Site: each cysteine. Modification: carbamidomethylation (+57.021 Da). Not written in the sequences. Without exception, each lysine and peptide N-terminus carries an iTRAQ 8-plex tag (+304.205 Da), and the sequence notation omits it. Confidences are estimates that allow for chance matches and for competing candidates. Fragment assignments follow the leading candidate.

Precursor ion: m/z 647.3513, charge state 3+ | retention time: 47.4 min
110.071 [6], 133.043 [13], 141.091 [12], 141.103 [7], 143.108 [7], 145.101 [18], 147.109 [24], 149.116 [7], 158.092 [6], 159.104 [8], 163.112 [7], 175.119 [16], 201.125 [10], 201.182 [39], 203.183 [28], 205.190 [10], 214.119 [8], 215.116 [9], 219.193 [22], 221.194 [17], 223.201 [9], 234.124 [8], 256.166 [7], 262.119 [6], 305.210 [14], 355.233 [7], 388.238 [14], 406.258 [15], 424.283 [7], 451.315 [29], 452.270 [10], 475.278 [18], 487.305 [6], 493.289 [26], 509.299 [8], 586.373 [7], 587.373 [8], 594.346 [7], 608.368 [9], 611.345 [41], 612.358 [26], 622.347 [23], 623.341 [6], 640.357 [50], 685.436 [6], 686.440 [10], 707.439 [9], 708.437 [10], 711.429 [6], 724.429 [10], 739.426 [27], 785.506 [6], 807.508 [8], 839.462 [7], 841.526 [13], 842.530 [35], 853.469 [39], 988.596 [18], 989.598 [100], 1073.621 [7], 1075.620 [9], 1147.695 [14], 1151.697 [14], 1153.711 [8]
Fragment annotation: 451.315 y1+; 611.345 y2+; 724.429 y3+; 839.462 y4+; 406.258 b1+; 493.289 b2+; 640.357 b3+; 739.426 b4+; 853.469 b5+; 475.278 b2-H2O+; 622.347 b3-H2O+; 612.358 a3+; 711.429 a4+; 133.043 imm. C(cam); 305.210 tag ion
Peptide candidates:
  TSFVNFTDICK (99%)
Mods: only the fixed ones
Molecular formula: C73[13C]14H138N20[15N]2O25S
Calculated mass: 1939.0335 Da
Bonds covered: 9 of 10
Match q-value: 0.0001
Order not fixed by the main ion series: F6-T7
Probable co-eluting peptide: FGVVVVGVGR, charge 2, m/z 646.90; its peaks: 175.119 y1+; 509.299 b2+; 608.368 b3+; 685.436 y7+; 707.439 b4+; 841.526 y9+

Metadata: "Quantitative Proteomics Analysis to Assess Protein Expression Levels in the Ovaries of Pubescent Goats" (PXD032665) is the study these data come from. Material from Capra hircus was analysed. The sample: strain: Anhui white goat; material: ovary; itraq mix: prepubertal and pubertal ovaries. enzyme=trypsin. These spectra were measured on Q Exactive HF.